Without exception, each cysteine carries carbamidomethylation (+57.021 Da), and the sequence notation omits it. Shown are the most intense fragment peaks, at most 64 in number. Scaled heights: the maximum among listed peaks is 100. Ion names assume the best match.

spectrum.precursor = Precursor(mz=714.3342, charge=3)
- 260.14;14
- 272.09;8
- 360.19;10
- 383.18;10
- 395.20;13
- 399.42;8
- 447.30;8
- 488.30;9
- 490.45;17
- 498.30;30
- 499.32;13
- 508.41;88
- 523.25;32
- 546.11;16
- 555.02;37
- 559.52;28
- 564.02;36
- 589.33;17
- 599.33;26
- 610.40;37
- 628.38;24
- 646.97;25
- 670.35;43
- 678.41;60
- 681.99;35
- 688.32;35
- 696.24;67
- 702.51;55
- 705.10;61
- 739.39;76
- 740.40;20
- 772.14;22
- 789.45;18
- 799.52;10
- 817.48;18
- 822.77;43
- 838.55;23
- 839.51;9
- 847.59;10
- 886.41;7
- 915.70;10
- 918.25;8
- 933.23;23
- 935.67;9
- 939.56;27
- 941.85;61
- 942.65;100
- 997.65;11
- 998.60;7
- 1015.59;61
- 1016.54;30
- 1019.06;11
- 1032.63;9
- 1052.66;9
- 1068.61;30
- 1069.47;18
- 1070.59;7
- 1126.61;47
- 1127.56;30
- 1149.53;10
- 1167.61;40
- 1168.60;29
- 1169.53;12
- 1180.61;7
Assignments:
| m/z | ion |
|---|---|
| 272.09 | y2 |
| 383.18 | y3-H2O |
| 490.45 | b10-H2O++ |
| 498.30 | y4 |
| 508.41 | y8++ |
| 555.02 | b11-H2O++ |
| 564.02 | b11++ |
| 599.33 | y5 |
| 772.14 | b14++ |
| 789.45 | y6 |
| 822.77 | b15++ |
| 933.23 | y16-H2O++ |
| 935.67 | b17++ |
| 941.85 | y16++ |
| 997.65 | b10 or y8-H2O |
| 1015.59 | y8 |
| 1016.54 | y8 isotope |
| 1126.61 | b11 |
| 1127.56 | b11 isotope |
Putative IDs: {"NGSPNKQPSSEPEW[Trp->Kynurenin]TPEPR": 0.40}
Neutral mass: 2139.981 Da

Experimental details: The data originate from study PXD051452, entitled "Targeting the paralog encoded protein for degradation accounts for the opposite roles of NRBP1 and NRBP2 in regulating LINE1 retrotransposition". The sample was obtained from Homo sapiens. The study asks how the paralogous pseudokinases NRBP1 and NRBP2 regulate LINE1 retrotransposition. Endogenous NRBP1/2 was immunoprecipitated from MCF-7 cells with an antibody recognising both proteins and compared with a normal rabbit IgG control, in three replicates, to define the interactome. Proteins were digested with trypsin. Expect fragment mass errors of up to 0.5 m/z.